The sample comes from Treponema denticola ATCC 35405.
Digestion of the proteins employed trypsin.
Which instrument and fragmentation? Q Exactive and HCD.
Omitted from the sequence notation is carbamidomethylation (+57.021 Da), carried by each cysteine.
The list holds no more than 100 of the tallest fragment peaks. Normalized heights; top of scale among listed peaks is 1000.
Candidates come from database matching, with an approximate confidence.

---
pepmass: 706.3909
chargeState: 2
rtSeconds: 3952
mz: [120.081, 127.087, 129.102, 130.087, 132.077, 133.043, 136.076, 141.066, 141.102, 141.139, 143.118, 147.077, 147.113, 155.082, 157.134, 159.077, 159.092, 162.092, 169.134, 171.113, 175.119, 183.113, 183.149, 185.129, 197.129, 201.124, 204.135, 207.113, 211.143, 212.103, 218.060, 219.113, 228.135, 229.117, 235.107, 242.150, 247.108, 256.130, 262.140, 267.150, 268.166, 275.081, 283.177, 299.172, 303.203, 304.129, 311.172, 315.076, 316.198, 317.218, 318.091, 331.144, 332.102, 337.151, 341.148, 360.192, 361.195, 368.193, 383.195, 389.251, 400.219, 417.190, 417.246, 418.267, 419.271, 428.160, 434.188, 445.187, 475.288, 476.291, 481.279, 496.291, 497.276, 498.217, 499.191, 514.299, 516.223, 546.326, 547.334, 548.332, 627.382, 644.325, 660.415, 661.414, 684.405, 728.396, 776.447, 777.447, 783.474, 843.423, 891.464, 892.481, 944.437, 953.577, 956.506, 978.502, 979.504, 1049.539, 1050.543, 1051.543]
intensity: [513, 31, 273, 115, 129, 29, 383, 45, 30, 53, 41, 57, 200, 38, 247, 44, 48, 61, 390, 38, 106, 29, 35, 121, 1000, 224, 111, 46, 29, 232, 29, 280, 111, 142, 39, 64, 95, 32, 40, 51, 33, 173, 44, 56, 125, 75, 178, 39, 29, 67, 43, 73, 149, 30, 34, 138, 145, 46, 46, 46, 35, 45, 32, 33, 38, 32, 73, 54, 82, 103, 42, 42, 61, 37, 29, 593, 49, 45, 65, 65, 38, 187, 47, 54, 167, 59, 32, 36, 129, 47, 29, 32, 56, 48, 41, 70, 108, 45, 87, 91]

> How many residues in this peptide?
Number of residues: 14.

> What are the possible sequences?
AINCGIVGLPNVGK (high, 99%)

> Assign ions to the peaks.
[(129.102, "y1-H2O"), (130.087, "y1-NH3"), (133.043, "imm. C(cam)"), (147.113, "y1"), (157.134, "a2"), (185.129, "b2"), (204.135, "y2"), (268.166, "internal GLP"), (299.172, "b3"), (303.203, "y3"), (311.172, "internal PNV"), (331.144, "internal CGI"), (332.102, "internal NCG"), (368.193, "internal PNVG"), (400.219, "y4-NH3"), (417.246, "y4"), (445.187, "internal INCG"), (497.276, "y5-NH3"), (498.217, "b5-H2O"), (514.299, "y5"), (516.223, "b5"), (627.382, "y6"), (684.405, "y7"), (783.474, "y8"), (953.577, "y10"), (978.502, "b10-NH3")]